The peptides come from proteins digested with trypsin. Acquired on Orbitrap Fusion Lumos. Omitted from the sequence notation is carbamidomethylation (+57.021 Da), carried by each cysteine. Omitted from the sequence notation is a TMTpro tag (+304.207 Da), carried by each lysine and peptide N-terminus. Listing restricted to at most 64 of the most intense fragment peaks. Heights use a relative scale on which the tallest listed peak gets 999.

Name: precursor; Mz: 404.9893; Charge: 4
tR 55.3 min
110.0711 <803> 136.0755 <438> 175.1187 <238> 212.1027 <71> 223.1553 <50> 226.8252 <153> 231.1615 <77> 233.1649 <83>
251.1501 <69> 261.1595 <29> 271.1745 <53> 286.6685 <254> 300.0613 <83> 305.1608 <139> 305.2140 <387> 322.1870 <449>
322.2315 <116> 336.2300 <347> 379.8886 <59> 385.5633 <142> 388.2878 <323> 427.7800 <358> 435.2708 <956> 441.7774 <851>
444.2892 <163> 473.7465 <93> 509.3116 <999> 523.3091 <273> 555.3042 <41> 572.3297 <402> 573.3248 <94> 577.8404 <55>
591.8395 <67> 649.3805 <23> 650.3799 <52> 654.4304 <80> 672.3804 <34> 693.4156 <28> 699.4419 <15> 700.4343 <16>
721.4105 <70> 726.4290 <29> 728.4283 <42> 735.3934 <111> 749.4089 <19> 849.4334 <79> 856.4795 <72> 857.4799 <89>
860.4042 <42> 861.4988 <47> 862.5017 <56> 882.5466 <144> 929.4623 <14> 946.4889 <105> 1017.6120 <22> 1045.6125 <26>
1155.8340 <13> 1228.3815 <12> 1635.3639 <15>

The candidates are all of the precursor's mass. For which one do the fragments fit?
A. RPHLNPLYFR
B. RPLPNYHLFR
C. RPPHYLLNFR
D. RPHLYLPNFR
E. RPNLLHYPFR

It is B, RPLPNYHLFR. Compare the matched b and y ions: 3 for A, 16 for B, 3 for C, 3 for D and 3 for E.

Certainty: confident
Assignments:
  110.0711 Imm-H
  136.0755 Imm-Y
  175.1187 y1
  212.1027 internal-PN
  223.1553 internal-HL-CO
  231.1615 b1++
  233.1649 internal-LF-CO
  251.1501 internal-HL
  261.1595 internal-LF
  271.1745 b2-NH3++
  286.6685 y4++
  305.1608 y2-NH3
  305.2140 whole tag
  322.1870 y2
  336.2300 b3++
  435.2708 y3
  441.7774 b5++
  473.7465 y7++
  523.3091 b6++
  555.3042 y4-NH3
  572.3297 y4
  591.8395 b7++
  654.4304 b3-NH3
  735.3934 y5
  849.4334 y6
  882.5466 b5
  929.4623 y7-NH3
  946.4889 y7
  1017.6120 a6
  1045.6125 b6